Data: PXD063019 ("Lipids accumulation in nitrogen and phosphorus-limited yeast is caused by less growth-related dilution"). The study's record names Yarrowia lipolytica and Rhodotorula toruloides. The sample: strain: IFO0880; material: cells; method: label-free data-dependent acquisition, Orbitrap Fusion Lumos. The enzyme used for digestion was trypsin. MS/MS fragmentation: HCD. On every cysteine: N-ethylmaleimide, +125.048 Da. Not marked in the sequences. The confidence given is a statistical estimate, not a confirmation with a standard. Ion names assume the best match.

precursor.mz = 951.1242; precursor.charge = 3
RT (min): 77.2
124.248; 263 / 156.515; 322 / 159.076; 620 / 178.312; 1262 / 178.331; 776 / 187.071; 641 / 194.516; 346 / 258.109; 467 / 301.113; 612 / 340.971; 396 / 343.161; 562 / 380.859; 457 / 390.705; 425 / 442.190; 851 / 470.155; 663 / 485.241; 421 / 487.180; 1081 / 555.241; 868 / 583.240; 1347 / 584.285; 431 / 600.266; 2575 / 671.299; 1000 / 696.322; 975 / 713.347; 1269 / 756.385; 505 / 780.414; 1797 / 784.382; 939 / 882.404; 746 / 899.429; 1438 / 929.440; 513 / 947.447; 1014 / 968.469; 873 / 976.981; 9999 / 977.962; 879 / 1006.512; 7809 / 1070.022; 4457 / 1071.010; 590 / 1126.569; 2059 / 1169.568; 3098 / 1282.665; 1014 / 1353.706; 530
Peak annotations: 584.285 (y5), 780.414 (y7 +PV), 390.705 (y7^2), 1006.512 (y9 +PE), 1169.568 (y10 +Y), 1282.665 (y11 +L), 1353.706 (y12 +A), 756.385 (y14^2 +SA), 976.981 (y19^2), 1070.022 (y20^2 +W), 1126.569 (y21^2 +L), 187.071 (b2 +DA), 258.109 (b3 +A), 487.180 (b5 +DN), 600.266 (b6 +I), 713.347 (b7 +L), 899.429 (b8 +W), 968.469 (y19-NH3^2), 470.155 (b5-NH3), 583.240 (b6-NH3), 696.322 (b7-NH3), 882.404 (b8-NH3), 159.076 (a2), 301.113 (internal-ADN), 343.161 (internal-DNI)
Possible peptides:
#1 DAADNILWPATGDSAALYPEPVHNTGR | near certain
Modified residues: none
Calculated monoisotopic mass: 2850.3573 Da
Precursor error: -2.3 ppm
Intensity explained: 81%
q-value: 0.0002